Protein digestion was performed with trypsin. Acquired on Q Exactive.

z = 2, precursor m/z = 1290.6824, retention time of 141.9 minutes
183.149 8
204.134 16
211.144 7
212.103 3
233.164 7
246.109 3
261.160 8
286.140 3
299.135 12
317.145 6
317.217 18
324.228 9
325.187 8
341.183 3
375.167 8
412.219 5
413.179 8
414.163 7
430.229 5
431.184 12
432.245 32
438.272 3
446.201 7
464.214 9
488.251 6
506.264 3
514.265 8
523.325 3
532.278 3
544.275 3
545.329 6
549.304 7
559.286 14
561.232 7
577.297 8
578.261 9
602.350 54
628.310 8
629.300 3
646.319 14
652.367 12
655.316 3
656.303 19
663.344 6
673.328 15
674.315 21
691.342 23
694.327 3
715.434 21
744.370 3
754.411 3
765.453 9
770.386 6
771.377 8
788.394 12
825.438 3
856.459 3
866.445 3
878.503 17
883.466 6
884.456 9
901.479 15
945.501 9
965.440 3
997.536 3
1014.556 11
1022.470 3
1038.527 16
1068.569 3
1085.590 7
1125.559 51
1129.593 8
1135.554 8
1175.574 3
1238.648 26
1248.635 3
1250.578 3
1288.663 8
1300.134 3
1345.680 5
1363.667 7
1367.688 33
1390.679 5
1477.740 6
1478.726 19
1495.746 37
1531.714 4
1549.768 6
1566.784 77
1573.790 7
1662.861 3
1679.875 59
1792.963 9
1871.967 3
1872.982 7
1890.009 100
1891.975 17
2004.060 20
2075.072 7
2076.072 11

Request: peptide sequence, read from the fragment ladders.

The precursor sits at m/z 1290.6824 with charge 2+, so the neutral mass is 2579.350 Da.

y series (read from the C-terminus; start 19.018, water plus a proton):
y2 204.134: +185.116 = possibly G + K (order not shown)
y3 317.217: +113.083 = L/I
y4 432.245: +115.028 = D
y5 545.329: +113.084 = L/I
y6 602.350: +57.021 = G
y7 715.434: +113.084 = L/I
y8 878.503: +163.069 = Y
y9 1038.527: +160.024 = C(+57.02)
y10 1125.559: +87.032 = S
y11 1238.648: +113.089 = L/I
y12 1367.688: +129.040 = E
y13 1495.746: +128.058 = Q
y14 1566.784: +71.038 = A
y15 1679.875: +113.091 = L/I
y16 1792.963: +113.088 = L/I
y17 1890.009: +97.046 = P
y18 2004.060: +114.051 = N
Gap between the last y ion and the whole peptide (MH+): 576.30 = an unresolved gap

b ladder from the N-terminus, baseline proton = 1.007:
b2 261.160: +260.153 = possibly F + L/I (order not shown)
b? 506.264: +245.104 = an unresolved gap
b? 577.297: +71.033 = A
b? 691.342: +114.045 = N
b? 788.394: +97.052 = P
b? 901.479: +113.085 = L/I
b? 1014.556: +113.077 = L/I
b? 1085.590: +71.034 = A

Putting the steps together: [gap 260.153][gap 245.104]ANPLLAQELSC[Carbamidomethyl]YLGLDL[gap 185.116]. This is not a full sequence. Each L may be isoleucine.

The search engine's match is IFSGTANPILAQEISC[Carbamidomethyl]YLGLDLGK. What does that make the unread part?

Gap 260.153 -> IF (260.152)
Gap 245.104 -> SGT (245.101)
Gap 185.116 -> GK (185.116)
The peptide's calculated mass is 2579.331 Da.

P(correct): 90%
What each peak is: 204.13 (y2); 317.22 (y3); 432.25 (y4); 545.33 (y5); 602.35 (y6); 715.43 (y7); 878.50 (y8); 1038.53 (y9); 1125.56 (y10); 1238.65 (y11); 1367.69 (y12); 1495.75 (y13); 1566.78 (y14); 1679.88 (y15); 1792.96 (y16); 1890.01 (y17); 945.50 (y17^2); 2004.06 (y18); 2075.07 (y19); 261.16 (b2); 506.26 (b5); 577.30 (b6); 691.34 (b7); 788.39 (b8); 901.48 (b9); 1014.56 (b10); 1085.59 (b11); 1477.74 (y13-H2O); 1478.73 (y13-NH3); 1549.77 (y14-NH3); 1872.98 (y17-NH3); 488.25 (b5-H2O); 559.29 (b6-H2O); 673.33 (b7-H2O); 674.32 (b7-NH3); 770.39 (b8-H2O); 883.47 (b9-H2O); 884.46 (b9-NH3); 997.54 (b10-NH3); 1068.57 (b11-NH3); 233.16 (a2); 549.30 (a6); 663.34 (a7); 183.15 (int PI-CO); 211.14 (int PI); 212.10 (int NP); 246.11 (int SGT); 286.14 (int GLD); 317.15 (int SGTA); 324.23 (int PIL); 325.19 (int NPI); 438.27 (int NPIL); 523.33 (int PILAQ); 652.37 (int PILAQE); 2076.07 (y19 13C)